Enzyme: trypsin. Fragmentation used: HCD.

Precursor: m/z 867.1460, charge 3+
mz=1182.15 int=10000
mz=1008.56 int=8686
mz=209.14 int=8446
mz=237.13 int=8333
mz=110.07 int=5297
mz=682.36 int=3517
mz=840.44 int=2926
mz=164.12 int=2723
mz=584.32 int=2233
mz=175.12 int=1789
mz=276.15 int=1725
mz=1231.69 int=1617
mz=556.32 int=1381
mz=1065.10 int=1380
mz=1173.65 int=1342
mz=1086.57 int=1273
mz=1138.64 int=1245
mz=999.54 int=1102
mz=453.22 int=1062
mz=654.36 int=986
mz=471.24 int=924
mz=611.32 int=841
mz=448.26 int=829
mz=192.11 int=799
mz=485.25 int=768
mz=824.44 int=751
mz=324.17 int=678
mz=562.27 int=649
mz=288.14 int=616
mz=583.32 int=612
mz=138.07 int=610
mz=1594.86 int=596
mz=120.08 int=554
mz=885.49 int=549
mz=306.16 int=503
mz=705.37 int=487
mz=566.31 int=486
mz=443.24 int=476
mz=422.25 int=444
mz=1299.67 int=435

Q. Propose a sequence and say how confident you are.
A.
  HVSFLPAPRPVVNVSGGPLLYSHR (0.99)

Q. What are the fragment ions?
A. 110.07 Imm-H, 120.08 Imm-F, 175.12 y1, 209.14 a2, 237.13 b2, 306.16 b3-H2O, 324.17 b3, 422.25 int. PAPR, 443.24 a4, 453.22 b4-H2O, 471.24 b4, 556.32 a5, 562.27 y4, 566.31 b5-H2O, 584.32 b5, 885.49 y7, 999.54 y9, 1008.56 y19++, 1065.10 y20++, 1086.57 y10, 1138.64 y21++, 1173.65 y22-NH3++, 1182.15 y22++, 1231.69 y23++, 1299.67 y12, 1594.86 y15

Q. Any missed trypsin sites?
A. No missed sites.

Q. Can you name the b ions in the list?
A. b2, b3, b4 and b5.

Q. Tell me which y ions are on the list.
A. y1, y4, y7, y9, y10, y12, y15, y19, y20, y21, y22 and y23.

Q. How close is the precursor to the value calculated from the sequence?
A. Expected m/z 867.1467; deviation -0.8 ppm.